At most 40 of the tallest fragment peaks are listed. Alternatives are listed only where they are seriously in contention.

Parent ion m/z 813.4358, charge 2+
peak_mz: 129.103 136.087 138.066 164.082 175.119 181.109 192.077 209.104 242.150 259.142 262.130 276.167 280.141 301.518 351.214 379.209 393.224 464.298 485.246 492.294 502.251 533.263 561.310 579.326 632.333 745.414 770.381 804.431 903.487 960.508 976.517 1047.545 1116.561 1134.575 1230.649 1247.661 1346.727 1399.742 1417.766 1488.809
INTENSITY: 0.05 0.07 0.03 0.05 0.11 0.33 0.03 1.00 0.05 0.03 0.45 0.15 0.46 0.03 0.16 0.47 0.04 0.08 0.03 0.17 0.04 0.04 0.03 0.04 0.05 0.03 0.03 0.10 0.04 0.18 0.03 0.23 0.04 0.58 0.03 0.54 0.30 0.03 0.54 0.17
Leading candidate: HAAVLSSGGTIVQETR
Match confidence: 0.99
Modified residues: none | Theoretical neutral mass: 1624.8533 Da | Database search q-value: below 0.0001 | From protein: Aspartyl/glutamyl-tRNA(Asn/Gln) amidotransferase subunit B (gatB, A0ABY6ICH0) | Protein positions: 258-273 | Protein's organism: Streptomyces peucetius | Observed mass: 1624.857 Da | Residues the ladder does not order: G9-T10, Q13-E14
Labelled peaks: 175.12 y1 | 276.17 y2 | 533.26 y4 | 632.33 y5 | 745.41 y6 | 903.49 y8 | 960.51 y9 | 1047.55 y10 | 1134.58 y11 | 1247.66 y12 | 1346.73 y13 | 1417.77 y14 | 1488.81 y15 | 209.10 b2 | 280.14 b3 | 379.21 b4 | 492.29 b5 | 579.33 b6 | 259.14 y2-NH3 | 1116.56 y11-H2O | 262.13 b3-H2O | 561.31 b6-H2O | 976.52 b11-H2O | 181.11 a2 | 351.21 a4 | 464.30 a5 | 804.43 prec-H2O++ | 242.15 int(AAV)

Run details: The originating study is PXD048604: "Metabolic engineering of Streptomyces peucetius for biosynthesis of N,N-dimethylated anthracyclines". This one is from Streptomyces peucetius subsp. caesius. Proteolytic enzyme: trypsin. Acquisition: HCD on Q Exactive HF.